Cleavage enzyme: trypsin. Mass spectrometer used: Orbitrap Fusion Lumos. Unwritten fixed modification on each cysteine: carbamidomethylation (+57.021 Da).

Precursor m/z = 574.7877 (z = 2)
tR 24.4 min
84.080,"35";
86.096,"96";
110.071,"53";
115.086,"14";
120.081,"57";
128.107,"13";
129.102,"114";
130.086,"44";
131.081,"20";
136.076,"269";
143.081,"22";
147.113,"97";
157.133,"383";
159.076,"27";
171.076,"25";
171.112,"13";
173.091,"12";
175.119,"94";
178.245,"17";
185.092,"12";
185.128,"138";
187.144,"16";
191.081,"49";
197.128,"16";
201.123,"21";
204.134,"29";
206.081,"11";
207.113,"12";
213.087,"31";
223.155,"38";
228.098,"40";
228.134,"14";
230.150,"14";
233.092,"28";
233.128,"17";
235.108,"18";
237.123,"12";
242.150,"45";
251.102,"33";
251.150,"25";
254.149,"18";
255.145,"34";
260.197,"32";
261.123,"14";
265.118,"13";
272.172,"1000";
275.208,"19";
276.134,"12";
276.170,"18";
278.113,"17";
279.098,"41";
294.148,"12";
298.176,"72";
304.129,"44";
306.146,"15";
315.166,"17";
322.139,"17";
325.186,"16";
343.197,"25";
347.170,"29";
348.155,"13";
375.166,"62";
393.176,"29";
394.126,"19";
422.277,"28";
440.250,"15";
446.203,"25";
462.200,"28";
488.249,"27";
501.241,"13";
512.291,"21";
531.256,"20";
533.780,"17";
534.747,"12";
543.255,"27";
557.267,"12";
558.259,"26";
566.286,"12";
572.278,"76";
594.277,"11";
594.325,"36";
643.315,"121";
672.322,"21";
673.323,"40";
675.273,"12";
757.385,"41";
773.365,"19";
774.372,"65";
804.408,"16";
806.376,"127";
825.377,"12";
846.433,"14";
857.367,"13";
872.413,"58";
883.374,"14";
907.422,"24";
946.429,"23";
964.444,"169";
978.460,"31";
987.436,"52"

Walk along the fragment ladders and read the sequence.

Precursor m/z 574.7877, charge 2+, neutral mass 1147.561 Da.

Stepping through the y ions from the C-terminus, beginning from water plus a proton (19.018):
y1 175.119: +156.101 = R
y2 272.172: +97.053 = P
y4 501.241: +229.069 = possibly D + N (order not shown)
y5 572.278: +71.037 = A
y6 643.315: +71.037 = A
y7 806.376: +163.061 = Y
y8 907.422: +101.046 = T
y9 964.444: +57.022 = G
Step from the final y ion to the whole peptide (MH+): 184.12 = possibly A + L/I (order not shown)

b ions in order from the N-terminus, measured from a proton (1.007):
b2 185.128: +184.121 = possibly A + L/I (order not shown)
b3 242.150: +57.022 = G
b4 343.197: +101.047 = T

The steps fix <184.121>GTYAA<229.069>PR, where a mass stands for residues that they leave open.

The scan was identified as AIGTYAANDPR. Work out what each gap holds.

The gap of 184.121 is AI, calculated 184.121.
The gap of 229.069 is ND, calculated 229.070.
Its calculated mass is 1147.562 Da, and the precursor gives 1147.561.

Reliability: 99%
Peaks accounted for:
  86.096 imm(L/I)
  115.086 int AA-CO
  131.081 int GT-CO
  136.076 imm(Y)
  143.081 int AA
  157.133 a2
  159.076 int GT
  171.112 int IG
  175.119 y1
  185.092 int DP-CO
  185.128 b2
  207.113 int YA-CO
  213.087 int DP
  235.108 int YA
  237.123 int TY-CO
  242.150 b3
  255.145 y2-NH3
  265.118 int TY
  272.172 y2
  304.129 int GTY-H2O
  306.146 int YAA
  322.139 int GTY
  325.186 b4-H2O
  343.197 b4
  393.176 int GTYA
  488.249 b5-H2O
  501.241 y4
  572.278 y5
  643.315 y6
  806.376 y7
  907.422 y8
  946.429 y9-H2O
  964.444 y9